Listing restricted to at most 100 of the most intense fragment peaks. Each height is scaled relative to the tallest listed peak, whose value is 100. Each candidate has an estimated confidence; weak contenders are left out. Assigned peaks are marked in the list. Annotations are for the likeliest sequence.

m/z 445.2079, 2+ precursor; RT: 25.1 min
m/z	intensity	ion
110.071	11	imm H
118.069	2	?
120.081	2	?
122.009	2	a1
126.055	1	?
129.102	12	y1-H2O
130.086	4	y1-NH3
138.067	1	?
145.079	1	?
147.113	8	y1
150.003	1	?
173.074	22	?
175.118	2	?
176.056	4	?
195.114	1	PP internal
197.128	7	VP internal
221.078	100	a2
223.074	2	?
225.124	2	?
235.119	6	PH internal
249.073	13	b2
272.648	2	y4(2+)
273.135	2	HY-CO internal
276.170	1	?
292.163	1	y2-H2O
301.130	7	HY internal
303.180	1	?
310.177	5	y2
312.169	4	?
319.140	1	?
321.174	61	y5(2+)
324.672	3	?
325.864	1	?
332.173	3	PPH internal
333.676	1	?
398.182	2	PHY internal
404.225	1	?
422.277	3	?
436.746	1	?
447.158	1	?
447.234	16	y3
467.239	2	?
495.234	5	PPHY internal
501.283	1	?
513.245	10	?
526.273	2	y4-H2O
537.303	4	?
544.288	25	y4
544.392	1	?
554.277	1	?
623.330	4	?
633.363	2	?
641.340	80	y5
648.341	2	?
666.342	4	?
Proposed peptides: {"C[+45.9877]VPPHYK": "secure, 99%"}
PTMs: methylthio (MMTS) blocking on C1 | Elemental formula: C40H60N10O9S2 | Monoisotopic mass: 888.3986 Da | Order taken from the database: C1-V2

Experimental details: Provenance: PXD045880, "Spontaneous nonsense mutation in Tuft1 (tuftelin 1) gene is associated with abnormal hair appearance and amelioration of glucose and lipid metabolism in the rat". Species: Rattus norvegicus. Conditions of this sample: strain: BXH6 recombinant inbred; material: liver; genotype: wild type. The peptides result from digestion with trypsin. MS/MS on Orbitrap Exploris 480, fragmentation by HCD.